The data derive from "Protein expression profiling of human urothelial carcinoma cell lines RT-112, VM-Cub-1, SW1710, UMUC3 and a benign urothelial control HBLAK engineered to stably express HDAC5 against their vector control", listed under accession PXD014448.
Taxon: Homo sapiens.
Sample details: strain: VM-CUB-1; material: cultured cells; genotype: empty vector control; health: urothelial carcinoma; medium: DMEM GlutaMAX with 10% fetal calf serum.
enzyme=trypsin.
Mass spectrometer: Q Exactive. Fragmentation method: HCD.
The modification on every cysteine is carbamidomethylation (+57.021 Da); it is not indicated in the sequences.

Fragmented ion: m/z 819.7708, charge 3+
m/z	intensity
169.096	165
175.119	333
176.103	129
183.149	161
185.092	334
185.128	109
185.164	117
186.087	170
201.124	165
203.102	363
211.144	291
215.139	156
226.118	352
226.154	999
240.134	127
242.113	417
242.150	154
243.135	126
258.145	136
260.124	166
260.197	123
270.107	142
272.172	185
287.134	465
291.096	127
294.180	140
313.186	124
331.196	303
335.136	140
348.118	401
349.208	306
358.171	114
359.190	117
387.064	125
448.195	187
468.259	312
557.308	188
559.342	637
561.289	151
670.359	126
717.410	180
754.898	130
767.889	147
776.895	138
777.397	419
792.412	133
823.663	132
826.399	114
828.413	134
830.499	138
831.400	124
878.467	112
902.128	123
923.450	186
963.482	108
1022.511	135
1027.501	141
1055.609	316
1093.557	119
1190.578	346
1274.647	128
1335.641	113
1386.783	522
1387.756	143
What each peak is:
240.134: internal GSL-H2O
242.113: internal GSP
258.145: internal GSL
270.107: b3-NH3
287.134: b3
313.186: internal SPK
331.196: y3-H2O
349.208: y3
358.171: b4
557.308: internal PKPFS
559.342: y5
670.359: internal PFSPQL
717.410: y7
830.499: y8
1055.609: y10
Putative IDs:
#1 TGQAGSLSGSPKPFSPQLSAPITTK, highly likely, 90%
Modified residues: none
Elemental formula: C108H177N29O36
Precursor error: -0.2 ppm
Explained intensity: 27%
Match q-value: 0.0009
From protein: MYND-type zinc finger-containing chromatin reader ZMYND8 (ZMYND8, Q9ULU4)
Residues: 481-505
Taxon: Homo sapiens
Observed mass: 2456.291 Da
Residues the ladder does not order: T1-Q3, G5-S15, P16-Q17, S19-A20, P21-I22, T23-K25